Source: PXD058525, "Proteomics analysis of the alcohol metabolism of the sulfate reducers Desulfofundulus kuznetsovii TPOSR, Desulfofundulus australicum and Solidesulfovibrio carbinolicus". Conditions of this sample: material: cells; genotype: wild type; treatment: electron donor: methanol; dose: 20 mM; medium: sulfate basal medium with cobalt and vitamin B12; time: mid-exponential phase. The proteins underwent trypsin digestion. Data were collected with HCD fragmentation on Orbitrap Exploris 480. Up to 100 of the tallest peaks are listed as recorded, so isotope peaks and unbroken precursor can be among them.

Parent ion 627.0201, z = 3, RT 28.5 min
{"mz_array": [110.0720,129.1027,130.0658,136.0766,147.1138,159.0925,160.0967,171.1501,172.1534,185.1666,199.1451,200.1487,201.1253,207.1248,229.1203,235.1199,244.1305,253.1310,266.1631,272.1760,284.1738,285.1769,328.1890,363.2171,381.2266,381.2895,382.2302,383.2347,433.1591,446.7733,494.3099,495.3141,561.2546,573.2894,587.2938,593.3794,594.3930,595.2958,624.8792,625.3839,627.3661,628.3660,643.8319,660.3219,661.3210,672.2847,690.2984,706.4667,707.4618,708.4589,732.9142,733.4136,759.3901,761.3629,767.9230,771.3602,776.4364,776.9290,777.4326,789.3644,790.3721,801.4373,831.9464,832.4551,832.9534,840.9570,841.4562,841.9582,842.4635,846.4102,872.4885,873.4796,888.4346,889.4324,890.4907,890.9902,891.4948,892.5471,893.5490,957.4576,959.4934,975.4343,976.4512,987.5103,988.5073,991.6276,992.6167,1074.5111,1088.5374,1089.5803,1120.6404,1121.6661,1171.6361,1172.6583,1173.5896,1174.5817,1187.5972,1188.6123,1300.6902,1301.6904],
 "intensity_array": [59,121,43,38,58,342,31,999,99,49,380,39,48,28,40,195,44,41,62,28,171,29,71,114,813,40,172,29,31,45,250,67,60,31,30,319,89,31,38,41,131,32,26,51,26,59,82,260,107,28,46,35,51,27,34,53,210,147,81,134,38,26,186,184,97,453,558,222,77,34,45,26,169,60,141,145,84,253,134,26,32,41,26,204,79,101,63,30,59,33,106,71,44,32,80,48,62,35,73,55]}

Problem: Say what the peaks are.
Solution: 110.0720 -> Imm-H, 129.1027 -> y_1-H2O, 147.1138 -> y_1, 159.0925 -> Imm-W, 160.0967 -> Imm-W isotope, 171.1501 -> a_2, 172.1534 -> a_2 isotope, 199.1451 -> b_2, 200.1487 -> b_2 isotope, 201.1253 -> VE-CO internal, 207.1248 -> PH-CO internal, 229.1203 -> VE internal, 235.1199 -> PH internal, 244.1305 -> DK internal, 266.1631 -> y_2-H2O, 284.1738 -> y_2, 285.1769 -> y_2 isotope, 328.1890 -> b_3, 363.2171 -> y_3-H2O, 381.2266 -> y_3, 382.2302 -> y_3 isotope, 383.2347 -> y_3 2nd isotope, 433.1591 -> ESTD internal, 446.7733 -> y_7^2+, 494.3099 -> y_4, 495.3141 -> y_4 isotope, 587.2938 -> b_10^2+, 593.3794 -> y_5, 624.8792 -> y_10^2+, 625.3839 -> y_10^2+ isotope, 643.8319 -> b_11^2+, 706.4667 -> y_6, 732.9142 -> y_12^2+, 733.4136 -> y_12^2+ isotope, 759.3901 -> b_7, 767.9230 -> y_13-NH3^2+, 776.4364 -> y_13^2+, 831.9464 -> y_14-H2O^2+, 832.4551 -> y_14-H2O^2+ isotope, 832.9534 -> y_14-H2O^2+ 2nd isotope, 840.9570 -> y_14^2+, 841.4562 -> y_14^2+ isotope, 841.9582 -> y_14^2+ 2nd isotope, 842.4635 -> y_14^2+ 3rd isotope, 888.4346 -> b_8, 889.4324 -> b_8 isotope, 890.4907 -> y_15^2+, 890.9902 -> y_15^2+ isotope, 891.4948 -> y_15^2+ 2nd isotope, 892.5471 -> y_7, 893.5490 -> y_7 isotope, 987.5103 -> b_9, 988.5073 -> b_9 isotope, 991.6276 -> y_8, 1120.6404 -> y_9, 1173.5896 -> b_10

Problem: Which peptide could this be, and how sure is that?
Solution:
  VVESTDKEVWLVLPHK	0.99

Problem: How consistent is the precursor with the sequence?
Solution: +7.1 ppm, based on a calculated m/z of 627.0156.

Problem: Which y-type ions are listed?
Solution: y1, y2, y3, y4, y5, y6, y7, y8, y9, y10, y12, y13, y14 and y15.

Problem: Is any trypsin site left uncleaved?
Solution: Cleavage did not occur after K7; the total is 1.

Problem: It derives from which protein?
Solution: NHLP leader peptide family natural product (C3Y92_15575, A0A4P6HMX9, Solidesulfovibrio carbinolicus), residues 46 to 61.